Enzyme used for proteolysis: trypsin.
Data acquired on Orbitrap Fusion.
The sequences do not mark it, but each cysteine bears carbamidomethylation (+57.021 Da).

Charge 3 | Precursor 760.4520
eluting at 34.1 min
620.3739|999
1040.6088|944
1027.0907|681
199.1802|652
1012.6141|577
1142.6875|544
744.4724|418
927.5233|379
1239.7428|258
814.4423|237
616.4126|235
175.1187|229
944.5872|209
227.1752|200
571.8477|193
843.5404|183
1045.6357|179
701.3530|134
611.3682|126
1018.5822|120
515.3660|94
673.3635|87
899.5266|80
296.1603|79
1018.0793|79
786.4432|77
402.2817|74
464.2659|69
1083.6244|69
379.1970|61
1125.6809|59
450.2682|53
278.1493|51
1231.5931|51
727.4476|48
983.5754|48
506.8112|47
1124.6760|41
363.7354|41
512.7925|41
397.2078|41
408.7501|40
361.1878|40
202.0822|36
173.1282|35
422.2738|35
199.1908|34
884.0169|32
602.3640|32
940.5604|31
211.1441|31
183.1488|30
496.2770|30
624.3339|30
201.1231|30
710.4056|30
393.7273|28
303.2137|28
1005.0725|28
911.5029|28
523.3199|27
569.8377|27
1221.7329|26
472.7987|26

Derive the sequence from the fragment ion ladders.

A neutral mass of 2278.334 Da follows from the precursor at m/z 760.4520 with charge 3+.

Start at 19.018 (water plus a proton) and follow the y series from the C-terminus:
y1 175.1187: +156.1009 = R
y2 303.2137: +128.0950 = K
y3 402.2817: +99.0680 = V
y4 515.3660: +113.0843 = L/I
y5 616.4126: +101.0466 = T
y6 744.4724: +128.0598 = Q
y7 843.5404: +99.0680 = V
y8 944.5872: +101.0468 = T
y9 1045.6357: +101.0485 = T
y10 1142.6875: +97.0518 = P
y11 1239.7428: +97.0553 = P
End of the y ladder to MH+: 1039.60 = a gap of unknown composition

The b series is read from the N-terminus and starts from a proton (1.007):
b2 227.1752: +226.1679 = possibly L/I + L/I
b(n) 927.5233: +700.3481 = a gap of unknown composition
b(n) 1040.6088: +113.0855 = L/I

The steps fix (226.1679 Da)(700.3481 Da)LPPTTVQTLVKR, where a mass stands for residues that they leave open. L stands for leucine or isoleucine, which have the same mass.

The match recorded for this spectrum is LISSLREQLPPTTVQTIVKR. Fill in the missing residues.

The gap of 226.1679 is LI, calculated 226.168.
The gap of 700.3481 is SSLREQ, calculated 700.350.
Calculated mass 2278.337 Da; observed 2278.334 Da.

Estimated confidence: 0.99
Identified fragments: internal-IS-CO = 173.1282; y1 = 175.1187; internal-LP-CO = 183.1488; a2 = 199.1802; internal-IS = 201.1231; internal-LP = 211.1441; b2 = 227.1752; internal-PPT-H2O = 278.1493; internal-PPT = 296.1603; y2 = 303.2137; y6-H2O 2+ = 363.7354; internal-PPTT = 397.2078; y3 = 402.2817; y7 2+ = 422.2738; b8 2+ = 464.2659; y8 2+ = 472.7987; internal-PPTTV = 496.2770; y4 = 515.3660; y9 2+ = 523.3199; y10 2+ = 571.8477; y11-H2O 2+ = 611.3682; y5 = 616.4126; y11 2+ = 620.3739; internal-PPTTVQ = 624.3339; y6-NH3 = 727.4476; y6 = 744.4724; y7 = 843.5404; a8 = 899.5266; b8 = 927.5233; y8 = 944.5872; y17 2+ = 983.5754; a9 = 1012.6141; y18-H2O 2+ = 1018.0793; y18-NH3 2+ = 1018.5822; y18 2+ = 1027.0907; b9 = 1040.6088; y9 = 1045.6357; y19 2+ = 1083.6244; y10-H2O = 1124.6760; y10 = 1142.6875; y11-H2O = 1221.7329; y11 = 1239.7428